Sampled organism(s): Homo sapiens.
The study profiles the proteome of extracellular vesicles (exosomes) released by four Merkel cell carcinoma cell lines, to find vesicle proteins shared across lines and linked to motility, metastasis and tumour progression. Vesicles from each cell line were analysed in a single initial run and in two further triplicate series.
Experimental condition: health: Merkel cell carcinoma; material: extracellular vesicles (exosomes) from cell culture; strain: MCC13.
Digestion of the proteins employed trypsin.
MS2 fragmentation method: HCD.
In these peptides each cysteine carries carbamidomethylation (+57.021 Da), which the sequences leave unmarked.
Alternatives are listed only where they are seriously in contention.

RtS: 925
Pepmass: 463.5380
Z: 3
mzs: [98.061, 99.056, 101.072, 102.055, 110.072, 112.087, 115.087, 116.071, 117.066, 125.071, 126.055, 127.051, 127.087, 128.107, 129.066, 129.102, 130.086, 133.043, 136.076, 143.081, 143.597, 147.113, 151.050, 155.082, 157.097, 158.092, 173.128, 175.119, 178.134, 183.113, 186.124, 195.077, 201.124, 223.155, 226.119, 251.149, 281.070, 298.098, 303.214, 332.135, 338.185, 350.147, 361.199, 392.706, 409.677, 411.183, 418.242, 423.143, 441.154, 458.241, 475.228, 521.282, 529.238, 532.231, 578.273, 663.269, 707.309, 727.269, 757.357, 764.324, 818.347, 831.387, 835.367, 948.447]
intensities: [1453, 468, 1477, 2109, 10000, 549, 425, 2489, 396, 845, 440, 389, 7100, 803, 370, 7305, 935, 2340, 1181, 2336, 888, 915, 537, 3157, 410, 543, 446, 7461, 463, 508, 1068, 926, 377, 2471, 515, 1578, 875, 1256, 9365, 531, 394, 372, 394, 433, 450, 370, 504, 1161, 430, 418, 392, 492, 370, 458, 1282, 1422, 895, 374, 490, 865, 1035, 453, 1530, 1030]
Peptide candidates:
1. [+42.0106]-TCHIQECDKR 0.99
PTMs: acetylation on the N-terminus
Error: -3.7 ppm
Source protein: Thrombospondin-1 (THBS1, P07996)
Location: 422-431
Taxon: Homo sapiens
Measured neutral mass: 1387.592 Da
Order taken from the database: T1-H3
Explained peaks: 101.072 = immonium Q, 102.055 = immonium E, 110.072 = immonium H, 112.087 = immonium R-NH3, 116.071 = a1, 133.043 = immonium C(cam), 143.597 = y2-NH3++, 158.092 = y1-NH3, 175.119 = y1, 223.155 = internal-HI-CO, 251.149 = internal-HI, 298.098 = internal-CH, 303.214 = y2, 409.677 = y6-NH3++, 411.183 = internal-CHI, 418.242 = y3, 423.143 = b3-H2O, 441.154 = b3, 578.273 = y4, 707.309 = y5, 818.347 = y6-NH3, 835.367 = y6, 948.447 = y7